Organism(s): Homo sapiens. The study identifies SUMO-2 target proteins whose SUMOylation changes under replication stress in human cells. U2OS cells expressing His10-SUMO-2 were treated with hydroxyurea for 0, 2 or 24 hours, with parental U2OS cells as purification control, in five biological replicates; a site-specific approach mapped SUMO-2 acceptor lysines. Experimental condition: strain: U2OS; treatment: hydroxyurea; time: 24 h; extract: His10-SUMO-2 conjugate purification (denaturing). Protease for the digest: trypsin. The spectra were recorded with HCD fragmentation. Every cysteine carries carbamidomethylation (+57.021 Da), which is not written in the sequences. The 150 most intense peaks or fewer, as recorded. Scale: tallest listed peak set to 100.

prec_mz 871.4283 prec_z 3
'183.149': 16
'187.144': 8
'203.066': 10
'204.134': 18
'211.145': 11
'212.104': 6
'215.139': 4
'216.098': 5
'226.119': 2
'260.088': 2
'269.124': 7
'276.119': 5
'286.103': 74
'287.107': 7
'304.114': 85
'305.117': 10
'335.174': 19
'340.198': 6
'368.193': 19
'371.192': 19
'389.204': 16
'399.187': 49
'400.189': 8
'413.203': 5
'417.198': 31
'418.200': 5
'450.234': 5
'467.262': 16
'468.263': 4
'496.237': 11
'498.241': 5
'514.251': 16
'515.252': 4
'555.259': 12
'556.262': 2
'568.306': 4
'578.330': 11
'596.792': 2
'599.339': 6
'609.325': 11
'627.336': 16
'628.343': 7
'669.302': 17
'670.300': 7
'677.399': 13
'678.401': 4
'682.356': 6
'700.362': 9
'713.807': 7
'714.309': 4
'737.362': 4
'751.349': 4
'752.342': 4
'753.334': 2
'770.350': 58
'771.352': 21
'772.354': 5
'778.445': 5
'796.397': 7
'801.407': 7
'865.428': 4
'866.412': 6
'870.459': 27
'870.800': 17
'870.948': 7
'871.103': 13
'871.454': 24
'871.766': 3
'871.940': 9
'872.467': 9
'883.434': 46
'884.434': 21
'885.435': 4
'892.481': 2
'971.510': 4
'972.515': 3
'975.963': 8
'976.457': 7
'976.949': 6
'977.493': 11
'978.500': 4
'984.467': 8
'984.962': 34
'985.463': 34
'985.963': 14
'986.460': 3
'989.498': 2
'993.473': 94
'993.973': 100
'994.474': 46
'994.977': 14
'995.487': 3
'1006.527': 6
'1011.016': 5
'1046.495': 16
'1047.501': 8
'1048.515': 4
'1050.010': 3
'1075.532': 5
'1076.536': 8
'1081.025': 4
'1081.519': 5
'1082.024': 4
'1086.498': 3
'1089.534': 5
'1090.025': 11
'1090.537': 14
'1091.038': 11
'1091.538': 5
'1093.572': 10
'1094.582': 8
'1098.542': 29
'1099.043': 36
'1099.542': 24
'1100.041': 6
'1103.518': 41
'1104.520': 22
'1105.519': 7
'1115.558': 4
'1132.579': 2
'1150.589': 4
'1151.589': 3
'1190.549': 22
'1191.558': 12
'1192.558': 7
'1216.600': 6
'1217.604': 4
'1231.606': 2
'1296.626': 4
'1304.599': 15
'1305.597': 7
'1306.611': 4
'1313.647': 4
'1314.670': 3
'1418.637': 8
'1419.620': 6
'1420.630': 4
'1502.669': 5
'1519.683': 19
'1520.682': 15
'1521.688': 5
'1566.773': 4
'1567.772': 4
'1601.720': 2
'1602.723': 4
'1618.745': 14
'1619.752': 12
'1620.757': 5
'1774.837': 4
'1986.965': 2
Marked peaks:
183.149,int IP-CO
187.144,int TI-CO
203.066,b2
204.134,y2
211.145,int IP
212.104,int PN
215.139,int TI
216.098,int TN
269.124,int PNG
276.119,a3
286.103,b3-H2O
287.107,b3-H2O M+1
304.114,b3
305.117,b3 M+1
335.174,y3
368.193,int PNGV
389.204,a4
399.187,b4-H2O
400.189,b4-H2O M+1
417.198,b4
418.200,b4 M+1
467.262,int PNGVV
468.263,int PNGVV M+1
496.237,b5-H2O
498.241,y4
514.251,b5
515.252,b5 M+1
555.259,y5
556.262,y5 M+1
568.306,int PNGVVT
578.330,int PIPNGV
599.339,a6
609.325,b6-H2O
627.336,b6
628.343,b6 M+1
669.302,y6
670.300,y6 M+1
752.342,y7-H2O
770.350,y7
771.352,y7 M+1
772.354,y7 M+2
865.428,parent-H2O^3+
866.412,y8-NH3
883.434,y8
884.434,y8 M+1
885.435,y8 M+2
977.493,b10-NH3
978.500,b10-NH3 M+1
984.467,y19-H2O^2+
984.962,y19-NH3^2+
985.463,y19-NH3^2+ M+1
985.963,y19-NH3^2+ M+2
986.460,y19-NH3^2+ M+3
993.473,y19^2+
993.973,y19^2+ M+1
994.474,y19^2+ M+2
994.977,y19^2+ M+3
1046.495,y9
1047.501,y9 M+1
1050.010,y20^2+
1086.498,y10-NH3
1089.534,y21-H2O^2+
1090.025,y21-NH3^2+
1098.542,y21^2+
1099.043,y21^2+ M+1
1099.542,y21^2+ M+2
1100.041,y21^2+ M+3
1103.518,y10
1104.520,y10 M+1
1105.519,y10 M+2
1190.549,y11
1191.558,y11 M+1
1192.558,y11 M+2
1304.599,y12
1305.597,y12 M+1
1306.611,y12 M+2
1418.637,y13
1502.669,y14-NH3
1519.683,y14
1520.682,y14 M+1
1521.688,y14 M+2
1566.773,b16
1567.772,b16 M+1
1601.720,y15-NH3
1602.723,y15-NH3 M+1
1618.745,y15
1619.752,y15 M+1
1620.757,y15 M+2
1774.837,y17
Proposed sequence: SDTIPIPNGVVTNNSGYITNGYMGK
Estimated confidence: 99%
Mods: none
Elemental formula: C113H178N30O39S
Calculated mass: 2611.2588 Da
Intensity explained: 79%
Protein match: FMR1-interacting protein NUFIP2 (NUFIP2, Q7Z417)
Position in protein: 181-205
Order taken from the database: S1-D2, P7-N8, G9-V10, G24-K25